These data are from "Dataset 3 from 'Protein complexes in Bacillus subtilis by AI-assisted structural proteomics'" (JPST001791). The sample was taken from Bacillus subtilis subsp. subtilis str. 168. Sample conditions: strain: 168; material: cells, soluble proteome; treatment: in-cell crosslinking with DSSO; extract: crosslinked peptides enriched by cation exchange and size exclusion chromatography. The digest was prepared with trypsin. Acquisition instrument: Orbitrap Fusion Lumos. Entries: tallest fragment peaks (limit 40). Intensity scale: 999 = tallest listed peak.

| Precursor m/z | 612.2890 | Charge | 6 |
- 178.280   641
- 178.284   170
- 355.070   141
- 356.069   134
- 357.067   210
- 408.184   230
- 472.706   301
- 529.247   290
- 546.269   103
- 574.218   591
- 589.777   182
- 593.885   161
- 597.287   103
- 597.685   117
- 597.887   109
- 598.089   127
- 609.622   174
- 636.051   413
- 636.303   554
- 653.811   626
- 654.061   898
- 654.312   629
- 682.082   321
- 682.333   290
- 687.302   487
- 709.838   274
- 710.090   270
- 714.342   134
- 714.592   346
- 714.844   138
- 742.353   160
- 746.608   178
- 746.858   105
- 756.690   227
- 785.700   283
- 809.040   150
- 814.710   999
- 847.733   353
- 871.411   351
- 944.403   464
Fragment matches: 756.690 [y18+++]; 785.700 [y19+++]; 814.710 [y20+++]; 847.733 [y21+++]; 871.411 [y22+++]; 574.218 [b5]; 687.302 [b6]; 944.403 [b8]
What it could be:
  M[Oxidation]PEEAIQEIAVSSSEEQEQHHHQNEVQQRPK - probable, 90%
Mods: oxidation on M1 | Precursor error: -0.5 ppm | Backbone bonds with an ion: 8 of 30 | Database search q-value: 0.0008 | Protein match: Cell division protein FtsA (ftsA, P28264) | Organism: Bacillus subtilis | Observed mass: 3667.690 Da